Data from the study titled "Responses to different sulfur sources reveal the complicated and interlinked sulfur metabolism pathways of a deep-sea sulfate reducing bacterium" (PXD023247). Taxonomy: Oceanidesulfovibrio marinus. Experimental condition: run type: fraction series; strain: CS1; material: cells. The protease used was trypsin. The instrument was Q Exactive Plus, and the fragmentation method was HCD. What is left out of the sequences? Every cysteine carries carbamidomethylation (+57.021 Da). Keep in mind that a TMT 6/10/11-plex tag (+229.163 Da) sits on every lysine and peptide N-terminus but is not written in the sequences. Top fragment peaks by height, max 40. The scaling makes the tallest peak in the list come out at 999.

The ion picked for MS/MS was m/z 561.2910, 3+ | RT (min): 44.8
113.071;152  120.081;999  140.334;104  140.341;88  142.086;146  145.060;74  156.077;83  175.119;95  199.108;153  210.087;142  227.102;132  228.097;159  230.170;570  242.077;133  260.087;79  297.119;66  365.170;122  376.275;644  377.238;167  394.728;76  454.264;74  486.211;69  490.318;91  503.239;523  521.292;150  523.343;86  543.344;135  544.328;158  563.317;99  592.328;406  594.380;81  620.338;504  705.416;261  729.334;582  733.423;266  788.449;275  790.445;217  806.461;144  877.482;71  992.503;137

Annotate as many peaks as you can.
| m/z | ion |
|---|---|
| 175.12 | y1 +R |
| 503.24 | y4 +PCA |
| 729.33 | y6 +PE |
| 365.17 | y6++ |
| 521.29 | b3 +GSF |
| 592.33 | b4 +A |
| 705.42 | b5 +L |
| 806.46 | b6 +T |
| 486.21 | y4-NH3 |
| 788.45 | b6-H2O |
| 199.11 | int. PE-CO |
| 227.10 | int. PE |
| 120.08 | immonium F |
| 230.17 | tag ion |

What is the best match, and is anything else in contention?
GSFALTFPEPCAR (secure, 99%)

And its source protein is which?
Chemotaxis protein CheX (DQK91_02295, A0A6P1ZLX0), residues 68 to 80.

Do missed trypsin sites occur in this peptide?
No site was missed.

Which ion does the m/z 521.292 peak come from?
m/z 521.292 = b3; the first 3 residues (GSF), charge 1+.

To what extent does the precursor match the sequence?
We calculate m/z 561.2905, so the error is +0.9 ppm.